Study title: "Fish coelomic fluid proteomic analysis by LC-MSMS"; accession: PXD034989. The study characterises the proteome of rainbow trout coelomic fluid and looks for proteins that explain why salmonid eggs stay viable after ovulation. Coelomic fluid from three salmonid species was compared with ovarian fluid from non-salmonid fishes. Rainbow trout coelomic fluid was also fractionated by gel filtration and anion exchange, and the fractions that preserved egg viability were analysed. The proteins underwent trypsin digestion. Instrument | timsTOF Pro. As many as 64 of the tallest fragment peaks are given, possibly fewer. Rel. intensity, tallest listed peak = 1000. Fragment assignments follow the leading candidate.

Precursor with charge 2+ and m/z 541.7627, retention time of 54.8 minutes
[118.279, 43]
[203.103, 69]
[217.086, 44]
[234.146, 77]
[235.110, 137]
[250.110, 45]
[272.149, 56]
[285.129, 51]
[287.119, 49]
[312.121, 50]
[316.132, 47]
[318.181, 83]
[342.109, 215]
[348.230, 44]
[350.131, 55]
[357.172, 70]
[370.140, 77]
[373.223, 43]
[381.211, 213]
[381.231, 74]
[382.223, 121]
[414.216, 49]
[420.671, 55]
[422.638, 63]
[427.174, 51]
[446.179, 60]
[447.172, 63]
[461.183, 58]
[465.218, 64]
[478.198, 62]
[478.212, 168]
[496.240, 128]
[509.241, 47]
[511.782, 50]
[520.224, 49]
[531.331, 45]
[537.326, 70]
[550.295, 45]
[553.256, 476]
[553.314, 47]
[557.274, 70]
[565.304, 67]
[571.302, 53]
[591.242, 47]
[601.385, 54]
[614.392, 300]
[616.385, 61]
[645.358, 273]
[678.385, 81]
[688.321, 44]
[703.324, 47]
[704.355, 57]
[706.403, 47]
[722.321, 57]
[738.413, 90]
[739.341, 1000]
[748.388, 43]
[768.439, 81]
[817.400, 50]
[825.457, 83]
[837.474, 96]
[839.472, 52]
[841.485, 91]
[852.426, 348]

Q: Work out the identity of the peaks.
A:
y2 +SK	234.146
y3 +F	381.211
y4 +D	496.240
y5 +G	553.256
y6 +W	739.341
y7 +L	852.426
y6-NH3	722.321
a2	203.103

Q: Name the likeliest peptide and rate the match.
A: TELWGDFSK - 99%

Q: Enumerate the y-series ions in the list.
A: y2, y3, y4, y5, y6 and y7.

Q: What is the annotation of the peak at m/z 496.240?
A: m/z 496.240 corresponds to y4, i.e. the last 4 residues (DFSK), charge 1+.

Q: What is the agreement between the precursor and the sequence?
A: The calculated m/z is 541.7613, so the error is +2.6 ppm.

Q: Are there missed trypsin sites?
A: None present.